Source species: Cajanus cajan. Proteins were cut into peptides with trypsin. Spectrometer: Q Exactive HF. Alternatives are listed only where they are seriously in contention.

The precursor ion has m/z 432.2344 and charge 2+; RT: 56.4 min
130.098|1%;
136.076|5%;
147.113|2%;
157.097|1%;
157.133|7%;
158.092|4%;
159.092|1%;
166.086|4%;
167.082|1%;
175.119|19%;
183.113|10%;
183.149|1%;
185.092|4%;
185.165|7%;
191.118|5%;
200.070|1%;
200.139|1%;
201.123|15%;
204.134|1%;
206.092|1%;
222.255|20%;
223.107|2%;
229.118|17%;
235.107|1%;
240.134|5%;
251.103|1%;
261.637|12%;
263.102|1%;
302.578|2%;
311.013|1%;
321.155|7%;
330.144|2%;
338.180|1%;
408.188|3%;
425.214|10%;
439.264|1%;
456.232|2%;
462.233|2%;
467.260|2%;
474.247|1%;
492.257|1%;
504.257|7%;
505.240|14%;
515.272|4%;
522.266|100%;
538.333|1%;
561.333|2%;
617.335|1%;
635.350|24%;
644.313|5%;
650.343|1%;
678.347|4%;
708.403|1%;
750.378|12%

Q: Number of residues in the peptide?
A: Number of residues: 7.

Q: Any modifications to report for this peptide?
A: No, none to report.

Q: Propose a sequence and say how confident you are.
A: {"LDIPSYR": "firm"}

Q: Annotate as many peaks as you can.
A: 136.076 -> immonium Y | 157.097 -> int PS-CO | 158.092 -> y(1)-NH3 | 167.082 -> int PS-H2O | 175.119 -> y(1) | 185.092 -> int PS | 201.123 -> a(2) | 223.107 -> int SY-CO | 229.118 -> b(2) | 251.103 -> int SY | 261.637 -> y(4)²⁺ | 321.155 -> y(2)-NH3 | 338.180 -> y(2) | 408.188 -> y(3)-NH3 | 425.214 -> y(3) | 504.257 -> y(4)-H2O | 505.240 -> y(4)-NH3 | 522.266 -> y(4) | 617.335 -> y(5)-H2O | 635.350 -> y(5) | 750.378 -> y(6)

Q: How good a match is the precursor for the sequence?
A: The computed m/z is 432.2347; the error is therefore -0.7 ppm.